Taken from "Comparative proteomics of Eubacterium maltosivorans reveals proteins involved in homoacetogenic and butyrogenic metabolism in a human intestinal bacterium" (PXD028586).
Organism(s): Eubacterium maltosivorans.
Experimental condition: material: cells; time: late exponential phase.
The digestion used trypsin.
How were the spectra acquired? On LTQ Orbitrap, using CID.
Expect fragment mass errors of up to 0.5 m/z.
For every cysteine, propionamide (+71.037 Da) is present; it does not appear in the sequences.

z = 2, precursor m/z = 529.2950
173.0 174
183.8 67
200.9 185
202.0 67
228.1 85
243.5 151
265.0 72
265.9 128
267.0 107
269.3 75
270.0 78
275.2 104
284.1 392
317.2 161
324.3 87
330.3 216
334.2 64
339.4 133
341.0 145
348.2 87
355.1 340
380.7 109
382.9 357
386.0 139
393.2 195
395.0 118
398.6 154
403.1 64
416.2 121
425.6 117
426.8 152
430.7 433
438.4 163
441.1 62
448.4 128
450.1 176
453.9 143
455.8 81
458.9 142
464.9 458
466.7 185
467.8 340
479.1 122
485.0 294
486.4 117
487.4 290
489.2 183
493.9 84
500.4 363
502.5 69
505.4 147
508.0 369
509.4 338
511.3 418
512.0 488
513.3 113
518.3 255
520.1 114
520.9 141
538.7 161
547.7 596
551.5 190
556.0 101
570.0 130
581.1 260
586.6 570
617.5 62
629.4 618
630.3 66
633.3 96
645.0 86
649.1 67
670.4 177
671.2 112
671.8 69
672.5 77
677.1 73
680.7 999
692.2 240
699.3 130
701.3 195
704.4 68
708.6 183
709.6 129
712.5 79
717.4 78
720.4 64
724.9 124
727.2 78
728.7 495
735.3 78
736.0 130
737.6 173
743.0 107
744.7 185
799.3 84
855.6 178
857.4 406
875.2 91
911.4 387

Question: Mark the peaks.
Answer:
430.7 → y4+
629.4 → y6+
728.7 → y7+
857.4 → y8+
330.3 → b3+
500.4 → b5+
911.4 → b9+
630.3 → y6+ 13C

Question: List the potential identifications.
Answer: AEEVAQGLLK
Match probability: 0.95
Lower-ranked matches: nothing close

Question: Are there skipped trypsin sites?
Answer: None were missed.